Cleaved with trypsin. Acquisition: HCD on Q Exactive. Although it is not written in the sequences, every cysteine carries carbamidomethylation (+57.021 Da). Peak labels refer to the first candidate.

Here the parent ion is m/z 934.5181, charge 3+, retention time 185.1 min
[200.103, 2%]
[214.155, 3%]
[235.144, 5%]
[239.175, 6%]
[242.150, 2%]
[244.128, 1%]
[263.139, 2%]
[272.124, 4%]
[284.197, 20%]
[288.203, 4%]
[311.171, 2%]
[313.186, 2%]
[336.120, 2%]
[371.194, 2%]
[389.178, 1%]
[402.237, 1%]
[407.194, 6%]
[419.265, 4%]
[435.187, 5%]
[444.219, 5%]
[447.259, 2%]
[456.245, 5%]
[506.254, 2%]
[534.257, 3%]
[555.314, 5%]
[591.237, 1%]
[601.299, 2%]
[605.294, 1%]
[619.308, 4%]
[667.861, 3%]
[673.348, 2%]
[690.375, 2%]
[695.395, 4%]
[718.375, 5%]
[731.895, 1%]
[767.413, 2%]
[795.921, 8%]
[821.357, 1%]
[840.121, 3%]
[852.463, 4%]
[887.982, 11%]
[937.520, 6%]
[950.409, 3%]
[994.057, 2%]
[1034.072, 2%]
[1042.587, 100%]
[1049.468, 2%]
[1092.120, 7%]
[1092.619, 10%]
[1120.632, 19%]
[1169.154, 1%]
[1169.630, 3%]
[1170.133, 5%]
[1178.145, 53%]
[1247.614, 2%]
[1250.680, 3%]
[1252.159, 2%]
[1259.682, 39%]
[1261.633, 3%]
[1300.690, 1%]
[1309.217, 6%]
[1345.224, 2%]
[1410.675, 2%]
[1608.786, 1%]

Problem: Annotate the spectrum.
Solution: [(288.203, "y2+"), (667.861, "y11++"), (731.895, "y12++"), (767.413, "y13++"), (795.921, "y14++"), (852.463, "y15++"), (887.982, "y16++"), (937.520, "y17++"), (994.057, "y18++"), (1042.587, "y19++"), (1092.120, "y20++"), (1120.632, "y21++"), (1178.145, "y22++"), (1259.682, "y23++"), (840.121, "y23+++"), (1309.217, "y24++"), (284.197, "b3+"), (447.259, "b4+"), (619.308, "b6+"), (718.375, "b7+"), (1034.072, "y19-NH3++"), (1169.154, "y22-H2O++"), (1169.630, "y22-NH3++"), (1250.680, "y23-H2O++"), (1300.690, "y24-NH3++"), (601.299, "b6-H2O+"), (419.265, "a4+"), (200.103, "internal-AQ"), (235.144, "internal-VY-CO"), (242.150, "internal-ALG"), (263.139, "internal-VY"), (272.124, "internal-N(+0.98)GV"), (313.186, "internal-ALGA"), (336.120, "internal-YN(+0.98)G"), (435.187, "internal-VYN(+0.98)G"), (1092.619, "y20++ 13C"), (1170.133, "y22-NH3++ 13C")]

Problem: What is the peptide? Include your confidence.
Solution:
#1 LAVYN(+0.98)GVPLVALGAQPENLPNRPEIR (prob. 0.99)